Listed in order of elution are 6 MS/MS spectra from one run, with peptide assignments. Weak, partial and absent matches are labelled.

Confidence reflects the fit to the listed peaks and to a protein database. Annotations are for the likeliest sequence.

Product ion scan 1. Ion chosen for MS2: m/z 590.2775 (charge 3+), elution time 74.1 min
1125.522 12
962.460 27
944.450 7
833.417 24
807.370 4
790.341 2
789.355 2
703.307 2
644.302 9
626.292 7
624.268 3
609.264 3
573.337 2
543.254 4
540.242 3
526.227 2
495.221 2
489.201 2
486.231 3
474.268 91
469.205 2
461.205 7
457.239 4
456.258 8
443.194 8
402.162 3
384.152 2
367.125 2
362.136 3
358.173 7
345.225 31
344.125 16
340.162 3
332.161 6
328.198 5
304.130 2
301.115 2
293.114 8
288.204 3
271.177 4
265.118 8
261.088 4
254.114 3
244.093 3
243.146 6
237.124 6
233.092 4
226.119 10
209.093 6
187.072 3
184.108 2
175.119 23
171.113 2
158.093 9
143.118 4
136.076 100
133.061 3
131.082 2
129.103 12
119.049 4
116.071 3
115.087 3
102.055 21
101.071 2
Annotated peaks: y1 at 175.119, y2 at 288.204, y3 at 345.225, y4 at 474.268, y5 at 573.337, y7 at 833.417, y8 at 962.460, y9 at 1125.522, b2 at 243.146, b3 at 358.173, b4 at 486.231, b5 at 543.254, b6 at 644.302, b7 at 807.370, y1-17 at 158.093, y2-17 at 271.177, y3-17 at 328.198, y4-18 at 456.258, y4-17 at 457.239, y8-18 at 944.450, b2-17 at 226.119, b3-18 at 340.162, b4-17 at 469.205, b5-17 at 526.227, b6-18 at 626.292, b7-18 at 789.355, b7-17 at 790.341, int GL-28 at 143.118, int GL at 171.113, int EG at 187.072, int D[-18.0106]Y-28 at 233.092, int TY-28 at 237.124, int DQ at 244.093, int D[-18.0106]Y at 261.088, int TY at 265.118, int YE at 293.114, int DQG at 301.115, int DQGT at 402.162, int ED[-18.0106]YV at 489.201, imm(Q) at 101.071, imm(E) at 102.055, imm(Y) at 136.076
Proposed sequence: NKDQGTYED[-18.0106]YVEGLR
Posterior probability: 90%
Precursor error: +2.4 ppm
Explained intensity: 83%
Bonds covered: 12 of 14
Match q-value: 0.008
Protein's organism: Homo sapiens
Measured neutral mass: 1767.811 Da
Residues the ladder does not order: N1-K2, D9-Y10

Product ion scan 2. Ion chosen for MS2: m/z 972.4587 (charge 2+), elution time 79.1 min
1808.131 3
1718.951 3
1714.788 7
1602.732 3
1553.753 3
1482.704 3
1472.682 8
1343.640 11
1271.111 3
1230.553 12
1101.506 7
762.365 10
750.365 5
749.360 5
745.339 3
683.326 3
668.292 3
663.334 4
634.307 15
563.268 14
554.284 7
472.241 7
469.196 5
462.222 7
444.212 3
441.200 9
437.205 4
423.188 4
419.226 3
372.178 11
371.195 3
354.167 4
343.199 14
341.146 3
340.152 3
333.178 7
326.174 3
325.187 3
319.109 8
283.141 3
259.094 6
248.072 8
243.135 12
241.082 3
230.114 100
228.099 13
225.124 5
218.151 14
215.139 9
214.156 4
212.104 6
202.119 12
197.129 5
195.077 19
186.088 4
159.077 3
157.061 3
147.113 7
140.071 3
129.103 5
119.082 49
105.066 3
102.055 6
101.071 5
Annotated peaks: y1 at 147.113, y2 at 218.151, y3 at 333.178, y4 at 462.222, y5 at 563.268, y6 at 634.307, y7 at 762.365, y10 at 1101.506, y11 at 1230.553, y12 at 1343.640, y13 at 1472.682, b2 at 230.114, b3 at 343.199, b4 at 472.241, b13 at 1482.704, y1-18 at 129.103, y4-18 at 444.212, y7-17 at 745.339, b2-18 at 212.104, b3-18 at 325.187, b3-17 at 326.174, a2 at 202.119, int LE-28 at 215.139, int LE-18 at 225.124, int EE-18 at 241.082, int LE at 243.135, int EE at 259.094, int LED[-18.0106] at 340.152, int LEE-18 at 354.167, int QLE at 371.195, int LEE at 372.178, int ELED[-18.0106] at 469.196, imm(Q) at 101.071, imm(E) at 102.055
Proposed sequence: TQLEELED[-18.0106]ELQATEDAK
Posterior probability: 70%
Runners-up: TQLEELEDE[-18.0106]LQATEDAK (prob. 15%)
Positional isomers that this scan does not fully resolve.
Measured neutral mass: 1942.903 Da

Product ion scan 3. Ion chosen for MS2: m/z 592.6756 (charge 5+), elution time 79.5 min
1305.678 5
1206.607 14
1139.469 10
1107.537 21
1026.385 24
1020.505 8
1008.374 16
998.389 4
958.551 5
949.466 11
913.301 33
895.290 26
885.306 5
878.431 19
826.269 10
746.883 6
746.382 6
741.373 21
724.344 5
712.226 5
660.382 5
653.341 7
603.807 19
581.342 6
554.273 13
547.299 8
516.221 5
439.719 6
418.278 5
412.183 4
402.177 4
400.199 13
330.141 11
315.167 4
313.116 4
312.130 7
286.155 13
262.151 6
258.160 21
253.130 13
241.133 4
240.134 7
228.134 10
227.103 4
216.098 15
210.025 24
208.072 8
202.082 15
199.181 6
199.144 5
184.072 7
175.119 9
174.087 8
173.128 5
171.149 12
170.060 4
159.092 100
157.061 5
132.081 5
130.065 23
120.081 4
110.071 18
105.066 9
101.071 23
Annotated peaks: y8 at 1020.505, y9 at 1107.537, y9^2 at 554.273, y10 at 1206.607, y10^2 at 603.807, imm(Q) at 101.071, imm(H) at 110.071
Proposed sequence: VMETSAQSSGDHQEQHVSVQEM[+15.9949]QELK as its M+1 isotope
Posterior probability: 35%
Measured neutral mass: 2958.342 Da (M+1 peak)

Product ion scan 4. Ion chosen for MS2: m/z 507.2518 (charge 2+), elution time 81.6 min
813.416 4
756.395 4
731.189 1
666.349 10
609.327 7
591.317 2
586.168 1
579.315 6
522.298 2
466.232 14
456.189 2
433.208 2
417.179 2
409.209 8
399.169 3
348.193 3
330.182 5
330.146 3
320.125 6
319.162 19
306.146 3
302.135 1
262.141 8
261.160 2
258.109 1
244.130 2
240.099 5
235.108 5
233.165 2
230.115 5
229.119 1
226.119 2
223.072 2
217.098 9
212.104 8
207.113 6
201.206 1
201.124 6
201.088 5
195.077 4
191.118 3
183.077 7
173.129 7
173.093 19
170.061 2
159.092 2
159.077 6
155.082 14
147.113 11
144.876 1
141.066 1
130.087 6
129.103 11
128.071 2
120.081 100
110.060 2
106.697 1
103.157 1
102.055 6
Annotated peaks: y1 at 147.113, y2 at 319.162, y3 at 466.232, y4 at 579.315, y5 at 666.349, y6 at 813.416, b2 at 201.088, y1-18 at 129.103, y1-17 at 130.087, y2-17 at 302.135, b2-18 at 183.077, b3-18 at 330.146, b4-18 at 417.179, a1 at 102.055, a2 at 173.093, int SL-28 at 173.129, int SL at 201.124, int FS-28 at 207.113, int FS-18 at 217.098, int LF-28 at 233.165, int FS at 235.108, int LF at 261.160, int AFS at 306.146, int FD[+57.0215] at 320.125, int FSL-18 at 330.182, int FSL at 348.193, int LFD[+57.0215] at 433.208, imm(F) at 120.081
Proposed sequence: EAFSLFD[+57.0215]K
Posterior probability: 70%
Measured neutral mass: 1012.489 Da

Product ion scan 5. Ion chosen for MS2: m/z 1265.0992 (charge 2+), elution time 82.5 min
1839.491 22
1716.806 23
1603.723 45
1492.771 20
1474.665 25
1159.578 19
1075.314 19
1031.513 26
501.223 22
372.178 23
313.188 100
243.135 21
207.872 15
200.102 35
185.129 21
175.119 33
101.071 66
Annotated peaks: y1 at 175.119, y9 at 1031.513, y10 at 1159.578, y13 at 1603.723, y14 at 1716.806, b2 at 185.129, b3 at 313.188, int AQ at 200.102, int LE at 243.135, int LEE at 372.178, int LEEE at 501.223, imm(Q) at 101.071
Proposed sequence: IAQLEEELEEE[+57.0215]QGNTELINDR
Posterior probability: 20%
Runners-up: IAQLEEELEE[+57.0215]EQGNTELINDR (prob. 20%)
Positional isomers that this scan does not fully resolve.
Measured neutral mass: 2528.184 Da

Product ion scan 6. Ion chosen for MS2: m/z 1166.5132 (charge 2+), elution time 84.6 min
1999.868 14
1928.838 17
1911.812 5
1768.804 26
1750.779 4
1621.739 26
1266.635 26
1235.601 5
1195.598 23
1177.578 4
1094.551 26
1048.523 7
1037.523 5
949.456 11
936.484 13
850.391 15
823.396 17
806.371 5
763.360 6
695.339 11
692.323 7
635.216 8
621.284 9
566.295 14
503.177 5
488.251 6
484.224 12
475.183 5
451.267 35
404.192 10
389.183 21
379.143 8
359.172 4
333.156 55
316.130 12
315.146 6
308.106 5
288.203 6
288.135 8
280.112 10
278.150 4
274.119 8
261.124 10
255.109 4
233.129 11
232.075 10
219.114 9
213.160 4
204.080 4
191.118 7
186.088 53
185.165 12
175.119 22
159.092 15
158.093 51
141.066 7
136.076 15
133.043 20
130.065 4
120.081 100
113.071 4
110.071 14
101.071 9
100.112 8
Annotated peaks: y1 at 175.119, y2 at 288.203, y3 at 451.267, y4 at 566.295, y5 at 695.339, y6 at 823.396, y7 at 936.484, y8 at 1037.523, y9 at 1094.551, y10 at 1195.598, y11 at 1266.635, y14 at 1621.739, y15 at 1768.804, y16 at 1928.838, y17 at 1999.868, b2 at 186.088, b3 at 333.156, b4 at 404.192, y6-17 at 806.371, y10-18 at 1177.578, y16-17 at 1911.812, b3-18 at 315.146, b3-17 at 316.130, a2 at 158.093, int AF-28 at 191.118, int AC[+57.0215]-28 at 204.080, int AF at 219.114, int AC[+57.0215] at 232.075, int C[+57.0215]F-28 at 280.112, int C[+57.0215]F at 308.106, int FAC[+57.0215] at 379.143, int FD[-18.0106]EE at 503.177, imm(Q) at 101.071, imm(F) at 120.081, imm(C(cam)) at 133.043, imm(Y) at 136.076
Proposed sequence: NAFAC[+57.0215]FD[-18.0106]EEATGTIQEDYLR
Posterior probability: 65%
Runners-up: NAFAC[+57.0215]FDE[-18.0106]EATGTIQEDYLR (prob. 10%); NAFAC[+57.0215]FDEE[-18.0106]ATGTIQEDYLR (prob. 10%)
Positional isomers that this scan does not fully resolve.
Measured neutral mass: 2331.012 Da

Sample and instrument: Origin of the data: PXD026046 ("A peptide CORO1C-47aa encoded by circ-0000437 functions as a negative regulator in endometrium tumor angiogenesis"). This sample is of Homo sapiens origin. Proteins bound to the tagged peptide were pulled down from two endometrial cancer cell lines with anti-HA antibody and compared with IgG control pull-downs to find interaction partners. Anti-HA or IgG immunoprecipitates digested to peptides; Easy-nLC 1000 C18 nanoLC, 195 min acetonitrile gradient; LTQ Orbitrap Elite positive mode, data-dependent top-10 HCD MS/MS. Conditions of this sample: strain: Ishikawa; material: cells; treatment: IgG control immunoprecipitation. Proteins were proteolysed with trypsin. Fragmentation by HCD; spectra measured on LTQ Orbitrap Elite.